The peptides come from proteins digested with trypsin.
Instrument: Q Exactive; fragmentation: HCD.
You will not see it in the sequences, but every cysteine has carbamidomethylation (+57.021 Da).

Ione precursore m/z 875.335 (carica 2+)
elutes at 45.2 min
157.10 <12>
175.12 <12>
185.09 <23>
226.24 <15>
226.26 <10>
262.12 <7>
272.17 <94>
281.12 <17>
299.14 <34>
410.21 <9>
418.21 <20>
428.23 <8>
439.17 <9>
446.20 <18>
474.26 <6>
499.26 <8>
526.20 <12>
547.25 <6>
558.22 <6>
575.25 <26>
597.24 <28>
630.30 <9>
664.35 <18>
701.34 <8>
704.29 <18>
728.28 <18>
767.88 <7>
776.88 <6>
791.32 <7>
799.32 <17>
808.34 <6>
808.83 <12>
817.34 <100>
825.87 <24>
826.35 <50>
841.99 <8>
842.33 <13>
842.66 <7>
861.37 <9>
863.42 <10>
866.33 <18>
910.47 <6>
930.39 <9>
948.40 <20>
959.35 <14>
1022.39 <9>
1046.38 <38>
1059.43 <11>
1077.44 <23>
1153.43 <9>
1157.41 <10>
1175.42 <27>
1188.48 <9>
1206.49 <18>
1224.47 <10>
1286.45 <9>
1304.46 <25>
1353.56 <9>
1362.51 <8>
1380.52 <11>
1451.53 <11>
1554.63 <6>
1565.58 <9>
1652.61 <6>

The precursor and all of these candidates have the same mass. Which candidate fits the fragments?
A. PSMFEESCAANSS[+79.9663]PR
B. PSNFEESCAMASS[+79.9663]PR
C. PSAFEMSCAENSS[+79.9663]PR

B
The b and y ions that match come to 8 for A, 23 for B and 8 for C.

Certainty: 98%
Peaks accounted for:
mz,ion
157.10,a2
175.12,y1
185.09,b2
262.12,internal NF
272.17,y2
281.12,b3-H2O
299.14,b3
418.21,a4
428.23,y4-H3PO4
439.17,y3
446.20,b4
499.26,y5-H3PO4
526.20,y4
547.25,a5
558.22,b5-NH3
575.25,b5
597.24,y5
630.30,y6-H3PO4
701.34,y7-H3PO4
704.29,b6
728.28,y6
791.32,b7
799.32,y7
826.35,prec-H3PO4(2+)
861.37,y8-H3PO4
866.33,prec-H2O(2+)
948.40,y9-H3PO4
959.35,y8
1022.39,b9
1046.38,y9
1077.44,y10-H3PO4
1153.43,b10
1157.41,y10-H2O
1175.42,y10
1206.49,y11-H3PO4
1224.47,b11
1286.45,y11-H2O
1304.46,y11
1353.56,y12-H3PO4
1380.52,b13-H3PO4
1451.53,y12
1554.63,y14-H3PO4
1565.58,y13
1652.61,y14